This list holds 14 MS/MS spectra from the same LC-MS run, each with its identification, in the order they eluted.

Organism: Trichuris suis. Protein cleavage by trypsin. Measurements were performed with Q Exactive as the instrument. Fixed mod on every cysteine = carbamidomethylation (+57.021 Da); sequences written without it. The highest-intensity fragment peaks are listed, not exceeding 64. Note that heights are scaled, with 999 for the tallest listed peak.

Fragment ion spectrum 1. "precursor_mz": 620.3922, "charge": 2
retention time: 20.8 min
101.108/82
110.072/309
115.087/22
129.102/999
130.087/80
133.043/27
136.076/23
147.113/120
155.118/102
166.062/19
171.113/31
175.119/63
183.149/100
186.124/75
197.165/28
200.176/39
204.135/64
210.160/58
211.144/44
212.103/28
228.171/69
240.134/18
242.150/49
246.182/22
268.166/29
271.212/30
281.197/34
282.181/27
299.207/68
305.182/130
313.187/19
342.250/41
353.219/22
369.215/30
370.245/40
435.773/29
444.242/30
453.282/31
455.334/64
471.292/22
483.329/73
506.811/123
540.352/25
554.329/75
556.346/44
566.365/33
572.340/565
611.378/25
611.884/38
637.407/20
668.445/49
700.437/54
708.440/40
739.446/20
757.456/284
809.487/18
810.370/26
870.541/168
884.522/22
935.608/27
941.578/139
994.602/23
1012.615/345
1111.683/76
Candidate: KVAALGKPGITGK (confidence 0.99)
Peaks accounted for: 101.108 [a1] | 129.102 [y1-H2O] | 130.087 [y1-NH3] | 147.113 [y1] | 171.113 [internal VA] | 186.124 [y2-H2O] | 200.176 [a2] | 204.135 [y2] | 210.160 [b2-H2O] | 211.144 [b2-NH3] | 228.171 [b2] | 242.150 [internal VAA] | 268.166 [internal PGI] | 271.212 [a3] | 281.197 [b3-H2O] | 282.181 [b3-NH3] | 299.207 [b3] | 305.182 [y3] | 313.187 [internal AALG] | 342.250 [a4] | 353.219 [b4-NH3] | 369.215 [internal PGIT] | 370.245 [b4] | 435.773 [y9(2+)] | 455.334 [a5] | 471.292 [y10(2+)] | 483.329 [b5] | 506.811 [y11(2+)] | 540.352 [b6] | 554.329 [y6-H2O] | 556.346 [y12(2+)] | 572.340 [y6] | 611.884 [prec-NH3(2+)] | 668.445 [b7] | 700.437 [y7] | 739.446 [y8-H2O] | 757.456 [y8] | 870.541 [y9] | 935.608 [b10] | 941.578 [y10] | 994.602 [y11-H2O] | 1012.615 [y11] | 1111.683 [y12]

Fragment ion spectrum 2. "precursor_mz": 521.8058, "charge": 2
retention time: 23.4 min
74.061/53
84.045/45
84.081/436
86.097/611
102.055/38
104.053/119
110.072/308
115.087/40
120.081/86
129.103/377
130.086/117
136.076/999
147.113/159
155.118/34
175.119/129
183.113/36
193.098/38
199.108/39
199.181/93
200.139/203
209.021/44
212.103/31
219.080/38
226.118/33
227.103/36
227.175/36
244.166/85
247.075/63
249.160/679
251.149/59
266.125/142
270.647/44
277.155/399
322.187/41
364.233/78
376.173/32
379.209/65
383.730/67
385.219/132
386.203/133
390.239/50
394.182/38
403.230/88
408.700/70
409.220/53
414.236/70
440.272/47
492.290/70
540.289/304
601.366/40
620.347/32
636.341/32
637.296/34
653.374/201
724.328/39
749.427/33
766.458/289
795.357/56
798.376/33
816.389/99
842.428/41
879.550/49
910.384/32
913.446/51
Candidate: YLLIHQQK (confidence 0.99)
Peaks accounted for: 84.045 [Q-NH3 immonium] | 84.081 [K-NH3 immonium] | 86.097 [L/I immonium] | 110.072 [H immonium] | 129.103 [y1-H2O] | 130.086 [y1-NH3] | 136.076 [Y immonium] | 147.113 [y1] | 199.181 [internal LL-CO] | 227.175 [internal LL] | 249.160 [a2] | 251.149 [internal IH] | 266.125 [internal HQ] | 270.647 [y4(2+)] | 277.155 [b2] | 364.233 [internal LIH] | 379.209 [internal IHQ] | 383.730 [y6(2+)] | 385.219 [y3-H2O] | 386.203 [y3-NH3] | 390.239 [b3] | 394.182 [internal HQQ] | 403.230 [y3] | 440.272 [y7(2+)] | 492.290 [internal LIHQ] | 540.289 [y4] | 636.341 [y5-NH3] | 653.374 [y5] | 749.427 [y6-NH3] | 766.458 [y6] | 879.550 [y7]

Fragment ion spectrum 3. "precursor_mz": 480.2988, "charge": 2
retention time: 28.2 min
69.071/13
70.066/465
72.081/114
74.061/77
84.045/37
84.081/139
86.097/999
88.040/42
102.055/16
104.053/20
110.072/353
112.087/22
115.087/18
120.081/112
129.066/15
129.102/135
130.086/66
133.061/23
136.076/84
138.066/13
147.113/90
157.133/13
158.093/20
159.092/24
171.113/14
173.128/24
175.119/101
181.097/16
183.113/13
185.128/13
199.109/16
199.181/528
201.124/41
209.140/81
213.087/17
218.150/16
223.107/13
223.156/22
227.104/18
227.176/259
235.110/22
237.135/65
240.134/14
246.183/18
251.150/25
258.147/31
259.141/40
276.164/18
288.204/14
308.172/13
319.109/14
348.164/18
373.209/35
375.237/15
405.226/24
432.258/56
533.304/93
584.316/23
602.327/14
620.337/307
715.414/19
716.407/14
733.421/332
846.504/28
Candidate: LLLSTGVTR (confidence 0.99)
Peaks accounted for: 72.081 [V immonium] | 74.061 [T immonium] | 86.097 [L/I immonium] | 112.087 [R-NH3 immonium] | 158.093 [y1-NH3] | 173.128 [internal LS-CO] | 175.119 [y1] | 183.113 [internal LS-H2O] | 199.181 [a2] | 201.124 [internal LS] | 227.176 [b2] | 240.134 [internal TGV-H2O] | 258.147 [internal TGV] | 259.141 [y2-NH3] | 276.164 [y2] | 375.237 [y3] | 432.258 [y4] | 533.304 [y5] | 602.327 [y6-H2O] | 620.337 [y6] | 715.414 [y7-H2O] | 733.421 [y7] | 846.504 [y8]

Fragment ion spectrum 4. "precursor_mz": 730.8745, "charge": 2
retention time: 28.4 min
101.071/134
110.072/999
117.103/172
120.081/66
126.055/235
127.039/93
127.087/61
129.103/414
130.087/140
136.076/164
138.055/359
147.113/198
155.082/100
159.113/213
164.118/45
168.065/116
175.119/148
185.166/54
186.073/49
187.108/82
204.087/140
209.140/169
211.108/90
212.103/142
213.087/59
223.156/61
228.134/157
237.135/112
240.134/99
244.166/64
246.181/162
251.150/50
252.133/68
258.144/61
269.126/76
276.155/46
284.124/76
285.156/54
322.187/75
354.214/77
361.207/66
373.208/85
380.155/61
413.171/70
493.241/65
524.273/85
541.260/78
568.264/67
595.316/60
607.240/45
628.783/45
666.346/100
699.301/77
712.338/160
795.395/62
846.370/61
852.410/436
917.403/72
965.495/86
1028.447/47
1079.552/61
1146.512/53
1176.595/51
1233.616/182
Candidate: VQGPNIGEAAYDVK (confidence 0.99)
Peaks accounted for: 101.071 [Q immonium] | 129.103 [y1-H2O] | 130.087 [y1-NH3] | 136.076 [Y immonium] | 147.113 [y1] | 211.108 [b2-NH3] | 228.134 [b2] | 246.181 [y2] | 269.126 [internal GPN] | 285.156 [b3] | 361.207 [y3] | 524.273 [y4] | 595.316 [y5] | 795.395 [b8] | 852.410 [y8] | 965.495 [y9] | 1079.552 [y10] | 1176.595 [y11] | 1233.616 [y12]

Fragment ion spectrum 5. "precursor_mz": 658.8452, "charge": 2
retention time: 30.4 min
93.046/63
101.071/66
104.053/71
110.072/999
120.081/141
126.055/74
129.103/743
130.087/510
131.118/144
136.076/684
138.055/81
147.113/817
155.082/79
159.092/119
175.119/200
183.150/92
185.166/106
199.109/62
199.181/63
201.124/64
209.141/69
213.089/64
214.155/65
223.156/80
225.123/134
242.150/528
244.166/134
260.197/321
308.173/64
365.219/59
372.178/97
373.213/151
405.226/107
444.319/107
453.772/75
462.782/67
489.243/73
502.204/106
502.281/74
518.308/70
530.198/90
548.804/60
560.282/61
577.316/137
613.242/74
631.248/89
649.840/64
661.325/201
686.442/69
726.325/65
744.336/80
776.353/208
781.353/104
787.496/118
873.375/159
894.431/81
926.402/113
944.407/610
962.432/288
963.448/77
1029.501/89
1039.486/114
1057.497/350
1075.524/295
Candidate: YGGDHTLEALIK (confidence 0.99)
Peaks accounted for: 110.072 [H immonium] | 129.103 [y1-H2O] | 130.087 [y1-NH3] | 136.076 [Y immonium] | 147.113 [y1] | 260.197 [y2] | 444.319 [y4] | 453.772 [y8-H2O(2+)] | 462.782 [y8(2+)] | 502.204 [a5] | 530.198 [b5] | 548.804 [y10(2+)] | 577.316 [y11(2+)] | 613.242 [b6-H2O] | 631.248 [b6] | 649.840 [prec-H2O(2+)] | 686.442 [y6] | 726.325 [b7-H2O] | 744.336 [b7] | 787.496 [y7] | 873.375 [b8] | 926.402 [b9-H2O] | 944.407 [b9] | 1029.501 [a10] | 1039.486 [b10-H2O] | 1057.497 [b10]

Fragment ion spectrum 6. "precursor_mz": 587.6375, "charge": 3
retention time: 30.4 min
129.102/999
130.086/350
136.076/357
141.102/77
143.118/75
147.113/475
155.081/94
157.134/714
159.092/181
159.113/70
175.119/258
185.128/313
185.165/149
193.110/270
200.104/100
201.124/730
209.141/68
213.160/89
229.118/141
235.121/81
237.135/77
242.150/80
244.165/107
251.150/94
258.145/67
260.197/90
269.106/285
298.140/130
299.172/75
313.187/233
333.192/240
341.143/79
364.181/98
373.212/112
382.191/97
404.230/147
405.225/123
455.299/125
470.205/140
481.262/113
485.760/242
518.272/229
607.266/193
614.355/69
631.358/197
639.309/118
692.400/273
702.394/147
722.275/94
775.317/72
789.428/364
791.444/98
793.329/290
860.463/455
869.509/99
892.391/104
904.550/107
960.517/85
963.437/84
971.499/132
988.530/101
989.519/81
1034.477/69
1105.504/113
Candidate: DISVKIAAAVADHCYK (confidence 0.99)
Peaks accounted for: 129.102 [y1-H2O] | 130.086 [y1-NH3] | 136.076 [Y immonium] | 147.113 [y1] | 201.124 [a2] | 229.118 [b2] | 242.150 [internal AAV] | 298.140 [b3-H2O] | 313.187 [internal AAAV] | 470.205 [y3] | 607.266 [y4] | 775.317 [y6-H2O] | 793.329 [y6] | 869.509 [b9] | 892.391 [y7] | 963.437 [y8] | 1034.477 [y9] | 1105.504 [y10]

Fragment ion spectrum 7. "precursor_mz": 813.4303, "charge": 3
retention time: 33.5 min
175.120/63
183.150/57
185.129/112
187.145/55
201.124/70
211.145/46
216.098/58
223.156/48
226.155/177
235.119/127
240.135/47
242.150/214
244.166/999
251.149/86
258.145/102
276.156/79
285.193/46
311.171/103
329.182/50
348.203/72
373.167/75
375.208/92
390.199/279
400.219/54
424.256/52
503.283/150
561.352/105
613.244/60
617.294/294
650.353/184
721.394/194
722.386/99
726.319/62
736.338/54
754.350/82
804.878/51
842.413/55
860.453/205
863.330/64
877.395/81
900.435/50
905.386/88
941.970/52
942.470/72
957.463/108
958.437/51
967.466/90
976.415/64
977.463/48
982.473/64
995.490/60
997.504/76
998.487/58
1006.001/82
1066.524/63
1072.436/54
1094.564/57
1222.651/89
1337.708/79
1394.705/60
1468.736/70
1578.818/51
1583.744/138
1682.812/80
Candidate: AIGASLVDMDKVQLHPTGFVDPK (confidence 0.90)
Peaks accounted for: 185.129 [b2] | 216.098 [internal GAS] | 226.155 [y2-H2O] | 242.150 [b3] | 244.166 [y2] | 329.182 [internal IGAS] | 348.203 [internal LHP] | 400.219 [b5] | 617.294 [internal PTGFVD] | 721.394 [b14(2+)] | 860.453 [y8] | 997.504 [y9] | 1578.818 [b15]

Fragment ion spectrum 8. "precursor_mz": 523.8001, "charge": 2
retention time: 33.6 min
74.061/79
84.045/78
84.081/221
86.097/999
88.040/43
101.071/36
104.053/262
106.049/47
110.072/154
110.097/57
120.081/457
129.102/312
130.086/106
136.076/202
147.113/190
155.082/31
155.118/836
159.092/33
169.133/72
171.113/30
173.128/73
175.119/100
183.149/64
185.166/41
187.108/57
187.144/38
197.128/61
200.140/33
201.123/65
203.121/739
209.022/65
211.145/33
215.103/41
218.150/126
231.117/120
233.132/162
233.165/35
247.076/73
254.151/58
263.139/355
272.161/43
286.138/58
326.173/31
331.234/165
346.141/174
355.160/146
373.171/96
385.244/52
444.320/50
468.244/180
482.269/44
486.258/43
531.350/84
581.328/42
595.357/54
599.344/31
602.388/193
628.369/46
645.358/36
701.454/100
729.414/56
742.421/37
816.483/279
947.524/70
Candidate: VMDVASILAK (confidence 0.99)
Peaks accounted for: 84.081 [K-NH3 immonium] | 86.097 [L/I immonium] | 88.040 [D immonium] | 104.053 [M immonium] | 129.102 [y1-H2O] | 130.086 [y1-NH3] | 147.113 [y1] | 171.113 [internal VA] | 187.108 [internal DV-CO] | 200.140 [y2-H2O] | 201.123 [y2-NH3] | 203.121 [a2] | 215.103 [internal DV] | 218.150 [y2] | 231.117 [b2] | 247.076 [internal MD] | 254.151 [internal ASI-H2O] | 272.161 [internal ASI] | 286.138 [internal DVA] | 331.234 [y3] | 346.141 [b3] | 373.171 [internal DVAS] | 385.244 [internal ASIL] | 444.320 [y4] | 531.350 [y5] | 602.388 [y6] | 701.454 [y7] | 816.483 [y8] | 947.524 [y9]

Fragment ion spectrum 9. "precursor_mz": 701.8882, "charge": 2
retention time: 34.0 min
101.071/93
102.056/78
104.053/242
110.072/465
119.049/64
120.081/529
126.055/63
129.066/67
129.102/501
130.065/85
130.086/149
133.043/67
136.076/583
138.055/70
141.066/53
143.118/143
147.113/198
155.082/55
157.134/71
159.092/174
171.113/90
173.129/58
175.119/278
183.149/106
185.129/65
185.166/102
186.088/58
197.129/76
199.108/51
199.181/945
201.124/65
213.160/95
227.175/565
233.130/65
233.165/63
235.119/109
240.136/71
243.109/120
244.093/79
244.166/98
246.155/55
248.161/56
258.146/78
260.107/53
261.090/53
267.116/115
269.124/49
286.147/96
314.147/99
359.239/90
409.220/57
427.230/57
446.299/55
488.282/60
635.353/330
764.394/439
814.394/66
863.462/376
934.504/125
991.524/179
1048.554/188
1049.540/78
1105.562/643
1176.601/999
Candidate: LLAGGGAVEFELAR (confidence 0.99)
Peaks accounted for: 101.071 [internal AG-CO] | 102.056 [E immonium] | 120.081 [F immonium] | 129.066 [internal AG] | 143.118 [internal AV-CO] | 157.134 [internal LA-CO] | 171.113 [internal AV] | 175.119 [y1] | 185.129 [internal LA] | 186.088 [internal AGG] | 199.181 [a2] | 227.175 [b2] | 243.109 [internal AGGG] | 246.155 [y2] | 359.239 [y3] | 488.282 [y4] | 635.353 [y5] | 764.394 [y6] | 863.462 [y7] | 934.504 [y8] | 991.524 [y9] | 1048.554 [y10] | 1105.562 [y11] | 1176.601 [y12]

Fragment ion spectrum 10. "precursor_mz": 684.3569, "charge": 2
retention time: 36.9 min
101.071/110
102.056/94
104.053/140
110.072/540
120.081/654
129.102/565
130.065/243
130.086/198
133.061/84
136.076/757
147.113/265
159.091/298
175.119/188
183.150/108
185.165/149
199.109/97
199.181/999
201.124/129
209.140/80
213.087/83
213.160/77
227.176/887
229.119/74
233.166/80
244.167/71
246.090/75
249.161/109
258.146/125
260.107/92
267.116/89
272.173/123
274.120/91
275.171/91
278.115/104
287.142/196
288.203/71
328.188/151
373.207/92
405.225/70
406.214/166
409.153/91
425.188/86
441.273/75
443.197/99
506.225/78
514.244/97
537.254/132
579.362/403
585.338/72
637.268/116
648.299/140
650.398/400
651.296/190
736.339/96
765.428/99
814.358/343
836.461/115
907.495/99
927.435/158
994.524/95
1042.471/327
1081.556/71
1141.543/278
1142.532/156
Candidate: ILVDIYNMMQK (confidence 0.99)
Peaks accounted for: 101.071 [Q immonium] | 104.053 [M immonium] | 129.102 [y1-H2O] | 130.086 [y1-NH3] | 136.076 [Y immonium] | 147.113 [y1] | 185.165 [internal LV-CO] | 199.181 [a2] | 201.124 [internal DI-CO] | 213.160 [internal LV] | 227.176 [b2] | 229.119 [internal DI] | 246.090 [internal NM] | 258.146 [y2-NH3] | 260.107 [internal MQ] | 275.171 [y2] | 278.115 [internal YN] | 328.188 [internal LVD] | 406.214 [y3] | 409.153 [internal YNM] | 441.273 [b4] | 506.225 [internal DIYN] | 537.254 [y4] | 651.296 [y5] | 814.358 [y6] | 927.435 [y7] | 1042.471 [y8] | 1141.543 [y9]

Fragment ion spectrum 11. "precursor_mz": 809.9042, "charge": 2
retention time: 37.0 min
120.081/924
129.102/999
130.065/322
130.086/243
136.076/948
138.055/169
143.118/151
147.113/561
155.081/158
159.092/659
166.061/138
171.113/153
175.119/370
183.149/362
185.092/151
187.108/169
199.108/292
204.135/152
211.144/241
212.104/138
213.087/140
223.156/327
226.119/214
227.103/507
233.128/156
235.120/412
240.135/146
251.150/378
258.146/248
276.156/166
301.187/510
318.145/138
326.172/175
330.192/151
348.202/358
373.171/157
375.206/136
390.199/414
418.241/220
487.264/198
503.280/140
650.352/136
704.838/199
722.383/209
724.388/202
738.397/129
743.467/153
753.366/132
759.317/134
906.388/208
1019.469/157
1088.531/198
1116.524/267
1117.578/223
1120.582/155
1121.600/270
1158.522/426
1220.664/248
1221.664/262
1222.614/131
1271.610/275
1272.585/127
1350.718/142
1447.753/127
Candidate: LPHLGCGYAFINEK (confidence 0.99)
Peaks accounted for: 120.081 [F immonium] | 129.102 [y1-H2O] | 130.086 [y1-NH3] | 136.076 [Y immonium] | 147.113 [y1] | 183.149 [a2] | 211.144 [b2] | 258.146 [y2-H2O] | 276.156 [y2] | 330.192 [b3-H2O] | 348.202 [b3] | 373.171 [y3-NH3] | 375.206 [internal FIN] | 390.199 [y3] | 503.280 [y4] | 650.352 [y5] | 704.838 [y12(2+)] | 753.366 [y13(2+)] | 1088.531 [a10] | 1116.524 [b10] | 1158.522 [y10] | 1271.610 [y11]

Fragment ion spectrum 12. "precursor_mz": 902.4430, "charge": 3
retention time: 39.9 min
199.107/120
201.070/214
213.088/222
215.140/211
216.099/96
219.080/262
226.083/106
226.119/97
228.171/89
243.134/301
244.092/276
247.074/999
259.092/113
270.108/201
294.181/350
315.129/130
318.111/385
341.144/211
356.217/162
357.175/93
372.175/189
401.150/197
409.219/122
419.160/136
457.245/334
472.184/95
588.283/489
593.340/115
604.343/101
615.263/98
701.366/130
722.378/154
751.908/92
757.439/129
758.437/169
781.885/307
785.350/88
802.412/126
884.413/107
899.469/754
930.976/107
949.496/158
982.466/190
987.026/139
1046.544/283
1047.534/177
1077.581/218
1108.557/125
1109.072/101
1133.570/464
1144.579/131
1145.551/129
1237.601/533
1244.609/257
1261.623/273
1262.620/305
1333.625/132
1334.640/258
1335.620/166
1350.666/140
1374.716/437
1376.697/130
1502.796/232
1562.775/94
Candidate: MDATANELEEVKIQSFPTIMYFK (confidence 0.99)
Peaks accounted for: 199.107 [internal PT] | 215.140 [internal TI] | 216.099 [internal QS] | 219.080 [a2] | 226.083 [internal NE-H2O] | 228.171 [internal VK] | 243.134 [internal EL] | 244.092 [internal NE] | 247.074 [b2] | 259.092 [internal EE] | 294.181 [y2] | 315.129 [internal ANE] | 318.111 [b3] | 357.175 [internal NEL] | 372.175 [internal ELE] | 401.150 [b4-H2O] | 419.160 [b4] | 457.245 [y3] | 472.184 [b5-H2O] | 588.283 [y4] | 701.366 [y5] | 751.908 [y12(2+)] | 802.412 [y6] | 899.469 [y7] | 987.026 [y16(2+)] | 1046.544 [y8] | 1108.557 [y18(2+)] | 1133.570 [y9] | 1244.609 [y10-NH3] | 1261.623 [y10] | 1262.620 [y10 iso1] | 1374.716 [y11] | 1502.796 [y12]

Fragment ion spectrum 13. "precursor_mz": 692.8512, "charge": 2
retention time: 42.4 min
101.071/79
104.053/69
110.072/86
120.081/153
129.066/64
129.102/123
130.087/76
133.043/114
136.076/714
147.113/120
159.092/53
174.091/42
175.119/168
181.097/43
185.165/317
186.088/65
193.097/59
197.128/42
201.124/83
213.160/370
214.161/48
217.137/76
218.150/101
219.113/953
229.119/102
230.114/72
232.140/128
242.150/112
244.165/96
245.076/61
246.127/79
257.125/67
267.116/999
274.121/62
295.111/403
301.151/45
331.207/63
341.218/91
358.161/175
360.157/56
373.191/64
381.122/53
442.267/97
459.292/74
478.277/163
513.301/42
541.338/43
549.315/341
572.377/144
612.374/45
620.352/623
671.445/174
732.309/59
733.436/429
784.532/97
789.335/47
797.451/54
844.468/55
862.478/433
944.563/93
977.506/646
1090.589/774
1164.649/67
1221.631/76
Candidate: YMLDELAAFVGR (confidence 0.99)
Peaks accounted for: 104.053 [M immonium] | 120.081 [F immonium] | 136.076 [Y immonium] | 175.119 [y1] | 201.124 [internal LD-CO] | 219.113 [internal AF] | 229.119 [internal LD] | 232.140 [y2] | 245.076 [internal DE] | 267.116 [a2] | 295.111 [b2] | 331.207 [y3] | 358.161 [internal LDE] | 360.157 [internal MLD] | 478.277 [y4] | 549.315 [y5] | 620.352 [y6] | 733.436 [y7] | 844.468 [y8-H2O] | 862.478 [y8] | 977.506 [y9] | 1090.589 [y10] | 1221.631 [y11]
Likely interfering peptide: VLVTGAAGQIGYCIVLQIAK (3+), giving 147.113 [y1] | 213.160 [b2] | 218.150 [y2] | 459.292 [y4] | 541.338 [b6] | 572.377 [y5] | 612.374 [b7] | 671.445 [y6] | 784.532 [y7] | 797.451 [b9] | 944.563 [y8] | 1164.649 [y10]

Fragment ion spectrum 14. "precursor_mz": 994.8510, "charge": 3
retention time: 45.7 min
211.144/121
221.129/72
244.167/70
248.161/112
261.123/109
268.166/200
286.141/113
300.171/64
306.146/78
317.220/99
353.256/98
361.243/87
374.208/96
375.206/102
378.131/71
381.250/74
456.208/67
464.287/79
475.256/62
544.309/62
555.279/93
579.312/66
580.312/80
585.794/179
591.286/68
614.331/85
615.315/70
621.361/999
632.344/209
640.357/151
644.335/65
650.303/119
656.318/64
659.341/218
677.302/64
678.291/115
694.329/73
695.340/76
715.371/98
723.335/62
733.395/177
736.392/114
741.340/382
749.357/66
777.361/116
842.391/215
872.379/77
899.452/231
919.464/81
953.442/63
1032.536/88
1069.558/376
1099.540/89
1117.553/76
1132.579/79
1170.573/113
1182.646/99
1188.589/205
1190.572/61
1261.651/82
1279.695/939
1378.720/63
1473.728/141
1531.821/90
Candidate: TFGLNVTPEGTAVADMVPLGIYDPYLTK (confidence 0.90)
Peaks accounted for: 211.144 [internal PL] | 221.129 [a2] | 248.161 [y2] | 261.123 [internal PY] | 268.166 [internal PLG] | 286.141 [internal VAD] | 306.146 [b3] | 361.243 [y3] | 374.208 [internal PYL] | 381.250 [internal PLGI] | 456.208 [internal PEGTA] | 475.256 [internal PYLT] | 555.279 [internal PEGTAV] | 614.331 [b6-H2O] | 615.315 [b6-NH3] | 621.361 [y5] | 632.344 [b6] | 640.357 [y11(2+)] | 659.341 [internal PLGIYD] | 715.371 [b7-H2O] | 733.395 [b7] | 736.392 [y6] | 899.452 [y7] | 1069.558 [y9] | 1099.540 [b11-H2O] | 1117.553 [b11] | 1170.573 [b12-H2O] | 1182.646 [y10] | 1188.589 [b12] | 1279.695 [y11] | 1473.728 [b15]